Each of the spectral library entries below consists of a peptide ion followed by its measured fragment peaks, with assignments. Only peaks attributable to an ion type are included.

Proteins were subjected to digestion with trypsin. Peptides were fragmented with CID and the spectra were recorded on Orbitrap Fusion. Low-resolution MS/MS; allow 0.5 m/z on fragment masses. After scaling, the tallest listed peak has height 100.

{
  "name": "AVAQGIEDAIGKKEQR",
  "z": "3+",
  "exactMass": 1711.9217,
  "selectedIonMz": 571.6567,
  "peak_list": [[171.04, 3, "b2"], [370.19, 3, "b4"], [560.36, 7, "y4"], [587.48, 9, "y10++"], [672.61, 44, "y12++"], [728.25, 11, "y6-NH3 or y13-NH3++"], [736.68, 15, "y13++"], [772.22, 100, "y14++"]]
}
Reliability: 99%